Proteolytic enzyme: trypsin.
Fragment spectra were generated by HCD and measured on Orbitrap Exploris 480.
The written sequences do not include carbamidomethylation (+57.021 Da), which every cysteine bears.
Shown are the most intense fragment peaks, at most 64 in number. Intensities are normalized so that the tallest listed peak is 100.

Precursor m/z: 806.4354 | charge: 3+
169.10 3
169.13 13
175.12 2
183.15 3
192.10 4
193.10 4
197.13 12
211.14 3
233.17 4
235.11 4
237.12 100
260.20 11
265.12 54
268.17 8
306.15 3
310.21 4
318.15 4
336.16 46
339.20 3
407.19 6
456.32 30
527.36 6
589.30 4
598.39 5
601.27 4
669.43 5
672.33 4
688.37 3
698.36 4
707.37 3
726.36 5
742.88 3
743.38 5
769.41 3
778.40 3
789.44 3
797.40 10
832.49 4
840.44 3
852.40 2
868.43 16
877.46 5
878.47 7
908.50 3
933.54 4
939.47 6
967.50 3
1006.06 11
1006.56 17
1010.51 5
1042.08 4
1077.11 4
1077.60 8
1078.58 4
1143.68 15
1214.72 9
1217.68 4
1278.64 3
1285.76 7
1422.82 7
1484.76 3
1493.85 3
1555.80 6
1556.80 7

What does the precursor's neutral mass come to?
(m/z − 1.00728) × 3 = 2416.284 Da.

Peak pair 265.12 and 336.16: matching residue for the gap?
A residue mass of 71.04, that of alanine (A), matches the observed gap of 71.04.

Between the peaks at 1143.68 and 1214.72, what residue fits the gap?
The gap comes to 71.04. The residue that fits is alanine (A), residue mass 71.04.

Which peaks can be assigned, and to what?
a(2) = 237.12, b(2) = 265.12, b(3) = 336.16, y(4) = 456.32, y(20)^2 isotope = 1006.56, y(11) = 1143.68, int. PV-CO = 169.13, int. PV = 197.13, y(2) = 260.20, y(20)^2 = 1006.06, y(12) = 1214.72, int. APV = 268.17, y(13) = 1285.76, y(14) = 1422.82, y(5) = 527.36, b(4) = 407.19, y(7) = 669.43, y(6) = 598.39, b(8)-H2O = 743.38, int. YA = 235.11, int. PVL = 310.21, int. PVASYA = 589.30, y(8) = 832.49, y(9) = 933.54, b(3)-H2O = 318.15, y(15) = 1493.85, b(15) = 1484.76, int. PL-CO = 183.15, int. AAPV = 339.20, b(15)^2 = 742.88, int. PL = 211.14, int. YAA = 306.15, int. AP = 169.10

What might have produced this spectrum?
{"TYAAPVASYAHAAPLTYAAAPVLK": "99%"}

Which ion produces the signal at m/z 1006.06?
m/z 1006.06 is labelled y(20)^2, which refers to the last 20 residues (PVASYAHAAPLTYAAAPVLK), charge 2+.

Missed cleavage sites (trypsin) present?
It has none.

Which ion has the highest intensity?
m/z 237.12 is due to a(2), that is, the first 2 residues (TY), charge 1+, minus CO.